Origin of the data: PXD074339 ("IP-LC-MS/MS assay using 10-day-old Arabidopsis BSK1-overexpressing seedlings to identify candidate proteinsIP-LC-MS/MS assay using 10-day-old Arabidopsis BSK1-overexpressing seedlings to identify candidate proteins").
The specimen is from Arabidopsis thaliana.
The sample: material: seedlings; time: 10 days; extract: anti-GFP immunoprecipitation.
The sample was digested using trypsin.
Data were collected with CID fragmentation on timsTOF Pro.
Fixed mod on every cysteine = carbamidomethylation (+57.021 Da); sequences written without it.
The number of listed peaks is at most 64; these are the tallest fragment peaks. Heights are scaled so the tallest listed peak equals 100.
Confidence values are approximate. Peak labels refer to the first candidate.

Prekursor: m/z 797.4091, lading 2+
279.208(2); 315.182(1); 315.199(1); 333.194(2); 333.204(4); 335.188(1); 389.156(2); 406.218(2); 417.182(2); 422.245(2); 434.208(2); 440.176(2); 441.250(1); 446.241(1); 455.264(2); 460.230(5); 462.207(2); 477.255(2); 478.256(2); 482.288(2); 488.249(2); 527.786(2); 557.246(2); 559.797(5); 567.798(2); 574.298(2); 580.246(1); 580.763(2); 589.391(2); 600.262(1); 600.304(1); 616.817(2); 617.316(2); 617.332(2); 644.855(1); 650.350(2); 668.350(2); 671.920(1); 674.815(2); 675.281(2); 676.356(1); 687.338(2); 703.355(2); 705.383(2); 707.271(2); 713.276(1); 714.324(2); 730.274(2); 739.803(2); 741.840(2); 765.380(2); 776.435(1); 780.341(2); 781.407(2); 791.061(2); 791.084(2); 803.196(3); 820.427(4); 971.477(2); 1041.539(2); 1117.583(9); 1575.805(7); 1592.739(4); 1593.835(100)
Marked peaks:
y2	333.194
y5	705.383
y9	1117.583
b5	574.298
y2-18	315.182
Call: AKYNPSIDCLVWK, 0.90
PTMs: only the fixed ones
Precursor mass error: +1.0 ppm
Intensity explained: 7%
Backbone bonds with an ion: 4 of 12
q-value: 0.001
Source protein: AP-2 complex subunit mu (AP2M, O23140)
Residues: 347-359
Order not shown by the fragments: A1-N4, S6-D8, C9-V11, W12-K13